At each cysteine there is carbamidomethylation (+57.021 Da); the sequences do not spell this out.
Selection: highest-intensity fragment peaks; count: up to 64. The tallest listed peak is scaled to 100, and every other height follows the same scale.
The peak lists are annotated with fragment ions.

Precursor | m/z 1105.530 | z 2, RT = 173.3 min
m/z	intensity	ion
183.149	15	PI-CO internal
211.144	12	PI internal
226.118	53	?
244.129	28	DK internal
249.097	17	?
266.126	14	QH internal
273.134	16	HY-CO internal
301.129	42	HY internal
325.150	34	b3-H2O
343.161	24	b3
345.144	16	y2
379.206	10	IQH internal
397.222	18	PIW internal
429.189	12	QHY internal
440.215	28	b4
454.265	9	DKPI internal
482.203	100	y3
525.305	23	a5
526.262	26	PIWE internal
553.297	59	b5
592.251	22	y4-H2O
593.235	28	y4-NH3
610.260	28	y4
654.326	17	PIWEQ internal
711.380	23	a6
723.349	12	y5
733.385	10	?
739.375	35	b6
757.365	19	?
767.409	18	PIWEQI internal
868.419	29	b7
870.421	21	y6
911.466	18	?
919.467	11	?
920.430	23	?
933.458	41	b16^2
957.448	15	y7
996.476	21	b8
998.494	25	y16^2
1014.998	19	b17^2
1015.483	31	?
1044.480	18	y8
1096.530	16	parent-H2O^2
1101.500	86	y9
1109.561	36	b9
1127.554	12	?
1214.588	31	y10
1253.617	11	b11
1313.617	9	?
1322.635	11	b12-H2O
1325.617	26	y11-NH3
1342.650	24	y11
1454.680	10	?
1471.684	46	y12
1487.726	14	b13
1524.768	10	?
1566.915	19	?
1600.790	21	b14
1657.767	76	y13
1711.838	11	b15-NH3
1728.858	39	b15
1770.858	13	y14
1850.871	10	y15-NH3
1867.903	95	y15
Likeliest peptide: (ac)-GDKPIWEQIGSSFIQHYY
Reliability: confident, 99%
Alternatives: none close
Mods: acetylation on the N-terminus; Chemical formula: C104H144N24O30; Intensity explained: 85%; Cleavages seen: 16 of 17; Protein: Nuclear transport factor 2 (NUTF2, P61970); Location: 2-19; Organism: Homo sapiens; Neutral mass: 2209.045 Da; Order not fixed by the main ion series: G1-D2

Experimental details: Material from Homo sapiens was analysed. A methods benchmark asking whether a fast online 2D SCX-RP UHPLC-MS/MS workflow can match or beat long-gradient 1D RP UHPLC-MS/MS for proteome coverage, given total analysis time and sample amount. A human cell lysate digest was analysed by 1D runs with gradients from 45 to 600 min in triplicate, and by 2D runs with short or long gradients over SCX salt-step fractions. Experimental condition: run type: fraction series; material: cell lysate tryptic digest; method: 2D SCX-RP UHPLC-MS/MS, long gradients; fraction: SCX 20 mM salt step. Fragmentation mode: HCD.